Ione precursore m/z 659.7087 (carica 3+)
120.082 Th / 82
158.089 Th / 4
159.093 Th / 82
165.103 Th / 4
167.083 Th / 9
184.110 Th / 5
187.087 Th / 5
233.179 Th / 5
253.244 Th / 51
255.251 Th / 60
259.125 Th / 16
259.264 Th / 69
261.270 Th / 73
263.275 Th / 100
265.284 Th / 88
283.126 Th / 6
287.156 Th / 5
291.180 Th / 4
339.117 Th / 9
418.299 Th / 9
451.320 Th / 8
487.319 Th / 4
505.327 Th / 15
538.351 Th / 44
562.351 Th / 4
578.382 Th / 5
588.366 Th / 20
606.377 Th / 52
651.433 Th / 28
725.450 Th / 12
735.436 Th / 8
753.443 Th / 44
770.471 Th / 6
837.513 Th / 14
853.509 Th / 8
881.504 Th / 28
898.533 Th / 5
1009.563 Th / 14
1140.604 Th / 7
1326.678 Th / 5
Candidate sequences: {"(tmtpro)-LSTFQQMWISK(tmtpro)": "very strong"}
Precursor error: -0.4 ppm
Bond coverage: 10 of 10
Measured neutral mass: 1976.104 Da
Residues whose order the peaks leave open: none
Peak assignments: 120.082: immonium F, 159.093: immonium W, 418.299: b1, 451.320: y1, 487.319: b2-18, 505.327: b2, 538.351: y2, 578.382: a3, 588.366: b3-18, 606.377: b3, 651.433: y3, 725.450: a4, 735.436: b4-18, 753.443: b4, 837.513: y4, 853.509: a5, 881.504: b5, 1009.563: b6, 1140.604: b7, 1326.678: b8

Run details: The origin of the sample is Cricetulus griseus. Sample conditions: run type: fraction series; strain: CHO-K1 GS; material: cells; extract: tryptic peptides, high pH reversed-phase fraction; fraction: fraction 4. Digested with trypsin. The instrument was timsTOF Pro.